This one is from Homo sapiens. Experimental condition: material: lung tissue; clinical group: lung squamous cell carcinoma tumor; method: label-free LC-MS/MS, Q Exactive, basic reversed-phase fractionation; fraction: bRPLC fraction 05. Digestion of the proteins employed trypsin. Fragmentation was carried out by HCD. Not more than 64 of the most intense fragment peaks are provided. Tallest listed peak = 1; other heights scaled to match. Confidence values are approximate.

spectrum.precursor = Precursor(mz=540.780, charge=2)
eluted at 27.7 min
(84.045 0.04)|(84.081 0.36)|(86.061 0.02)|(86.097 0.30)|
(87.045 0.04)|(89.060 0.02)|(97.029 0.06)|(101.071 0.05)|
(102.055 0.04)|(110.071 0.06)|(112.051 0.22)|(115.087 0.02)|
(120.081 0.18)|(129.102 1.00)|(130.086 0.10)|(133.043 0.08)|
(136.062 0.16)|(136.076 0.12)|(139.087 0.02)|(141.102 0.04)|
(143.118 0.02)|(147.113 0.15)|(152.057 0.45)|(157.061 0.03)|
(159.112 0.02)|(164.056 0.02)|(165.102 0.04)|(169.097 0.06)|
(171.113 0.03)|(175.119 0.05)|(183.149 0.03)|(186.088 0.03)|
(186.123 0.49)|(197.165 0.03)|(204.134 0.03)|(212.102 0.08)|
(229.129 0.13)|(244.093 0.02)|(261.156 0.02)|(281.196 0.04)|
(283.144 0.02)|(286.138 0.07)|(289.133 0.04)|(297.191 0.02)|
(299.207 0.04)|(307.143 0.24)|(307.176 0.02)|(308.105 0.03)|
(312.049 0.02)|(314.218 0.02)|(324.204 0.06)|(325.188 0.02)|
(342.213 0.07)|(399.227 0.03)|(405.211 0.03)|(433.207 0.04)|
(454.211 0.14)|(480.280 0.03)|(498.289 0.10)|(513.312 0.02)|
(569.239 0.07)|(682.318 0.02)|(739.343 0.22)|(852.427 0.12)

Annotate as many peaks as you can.
  147.11 y1+ +K
  307.14 y2+ +C(cam)
  454.21 y3+ +F
  569.24 y4+ +D
  682.32 y5+ +L
  739.34 y6+ +G
  852.43 y7+ +I
  229.13 b2+ +(carb)-GK
  342.21 b3+ +I
  129.10 y1-H2O+
  130.09 y1-NH3+
  289.13 y2-H2O+
  212.10 b2-NH3+
  324.20 b3-H2O+
  325.19 b3-NH3+
  314.22 a3+
  286.14 internal GLD
  299.21 internal KIG
  433.21 internal GLDF
  84.08 immonium K-NH3
  86.10 immonium L/I
  120.08 immonium F
  133.04 immonium C(cam)

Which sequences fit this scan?
(carb)-GKIGLDFC(cam)K - 99%

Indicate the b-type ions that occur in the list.
b2 and b3.

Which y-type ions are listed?
y1, y2, y3, y4, y5, y6 and y7.

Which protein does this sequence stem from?
ATP-dependent RNA helicase DDX3X (DDX3X, O00571), residues 334 to 342; the same sequence is also encoded elsewhere (other genes: 1).